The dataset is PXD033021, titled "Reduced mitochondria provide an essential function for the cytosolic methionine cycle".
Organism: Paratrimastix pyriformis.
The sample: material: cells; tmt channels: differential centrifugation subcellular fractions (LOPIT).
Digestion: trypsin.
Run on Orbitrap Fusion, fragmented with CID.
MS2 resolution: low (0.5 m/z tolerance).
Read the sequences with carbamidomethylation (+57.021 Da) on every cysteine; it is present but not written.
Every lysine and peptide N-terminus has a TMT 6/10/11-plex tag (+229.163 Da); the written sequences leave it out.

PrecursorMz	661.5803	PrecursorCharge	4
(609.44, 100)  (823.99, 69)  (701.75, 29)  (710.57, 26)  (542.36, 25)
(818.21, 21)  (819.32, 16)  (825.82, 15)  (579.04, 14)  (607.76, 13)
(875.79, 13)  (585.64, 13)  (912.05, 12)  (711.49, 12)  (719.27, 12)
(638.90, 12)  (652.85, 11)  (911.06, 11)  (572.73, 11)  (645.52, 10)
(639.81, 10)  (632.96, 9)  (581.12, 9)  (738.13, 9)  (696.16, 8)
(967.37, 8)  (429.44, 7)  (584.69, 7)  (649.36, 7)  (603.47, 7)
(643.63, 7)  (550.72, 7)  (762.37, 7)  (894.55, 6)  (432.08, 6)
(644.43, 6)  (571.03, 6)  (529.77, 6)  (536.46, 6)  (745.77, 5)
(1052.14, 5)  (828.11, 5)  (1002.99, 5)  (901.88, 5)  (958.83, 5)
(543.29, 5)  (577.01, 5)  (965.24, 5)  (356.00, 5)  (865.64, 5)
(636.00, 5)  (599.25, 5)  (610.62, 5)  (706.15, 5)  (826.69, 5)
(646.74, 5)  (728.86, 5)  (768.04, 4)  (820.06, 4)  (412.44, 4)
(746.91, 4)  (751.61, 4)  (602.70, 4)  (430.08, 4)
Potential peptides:
- AAGLPALAVCFGPFADVGMVAADR, carrying a calcium ion in place of two protons (+37.947 Da) at an undetermined site (prob. 90%)
From protein: Narbonolide/10-deoxymethynolide synthase PikA1 (PAPYR_8948, A0ABQ8U9J5) | Species: Paratrimastix pyriformis
Peaks accounted for: y7 = 719.27, y15^2 = 825.82, y16^2 = 875.79, y17^2 = 911.06, y19^2 = 1002.99, b3 = 429.44, b4 = 542.36, b6 = 710.57, b8 = 894.55, b4 iso1 = 543.29, b6 iso1 = 711.49